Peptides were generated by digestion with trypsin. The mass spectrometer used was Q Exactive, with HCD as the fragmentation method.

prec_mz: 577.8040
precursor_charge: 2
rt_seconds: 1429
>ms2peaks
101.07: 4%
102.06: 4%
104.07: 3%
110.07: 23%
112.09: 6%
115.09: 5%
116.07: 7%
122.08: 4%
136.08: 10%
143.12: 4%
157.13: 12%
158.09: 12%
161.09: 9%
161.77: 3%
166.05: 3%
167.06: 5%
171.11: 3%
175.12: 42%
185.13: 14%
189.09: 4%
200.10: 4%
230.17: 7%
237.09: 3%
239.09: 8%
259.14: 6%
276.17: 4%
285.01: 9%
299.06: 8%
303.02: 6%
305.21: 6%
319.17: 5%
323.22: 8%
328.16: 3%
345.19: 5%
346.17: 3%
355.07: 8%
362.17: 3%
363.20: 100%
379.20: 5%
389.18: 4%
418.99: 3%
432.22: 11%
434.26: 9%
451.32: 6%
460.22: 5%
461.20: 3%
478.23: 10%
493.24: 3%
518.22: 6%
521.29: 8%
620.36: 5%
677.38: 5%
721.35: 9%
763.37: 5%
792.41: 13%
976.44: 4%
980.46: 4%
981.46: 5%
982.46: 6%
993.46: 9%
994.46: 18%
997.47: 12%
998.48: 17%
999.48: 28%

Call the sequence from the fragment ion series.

Precursor (2+) at m/z 577.8040: neutral mass 1153.593 Da.

Starting from water plus a proton (19.018), the y series reads from the C-terminus:
y1 175.12: +156.10 = R
y2 276.17: +101.05 = T
y3 363.20: +87.03 = S
y4 478.23: +115.03 = maybe D
y 721.35: +243.12 = possibly G + W, or R + S (order not shown)
Gap between the last y ion and the whole peptide (MH+): 433.25 = E with the terminal +304.21

b series | from N-terminus | start H+ (1.007):
b1 434.26: +433.25 = E with the terminal +304.21
b2 521.29: +87.03 = S
b3 620.36: +99.07 = V
b4 677.38: +57.02 = G
b5 792.41: +115.03 = maybe D
From the final b ion to the full peptide (MH+, water subtracted): 344.18 = an open gap

So far the sequence reads [+304.2071]-ESVG(115.03 Da)STR, with masses in place of the unread parts.

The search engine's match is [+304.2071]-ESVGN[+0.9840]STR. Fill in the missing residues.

Gap 115.03 -> N[+0.9840] (115.027)
Calculated mass 1153.590 Da; observed 1153.593 Da.

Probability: 99%
Fragment matches: 102.06 -> imm(E) | 112.09 -> imm(R-NH3) | 158.09 -> y1-NH3 | 161.09 -> internal ST-CO | 175.12 -> y1 | 189.09 -> internal ST | 259.14 -> y2-NH3 | 276.17 -> y2 | 305.21 -> tag ion | 345.19 -> y3-H2O | 346.17 -> y3-NH3 | 363.20 -> y3 | 434.26 -> b1 | 460.22 -> y4-H2O | 461.20 -> y4-NH3 | 478.23 -> y4 | 518.22 -> y5-NH3 | 521.29 -> b2 | 620.36 -> b3 | 677.38 -> b4 | 721.35 -> y7 | 792.41 -> b5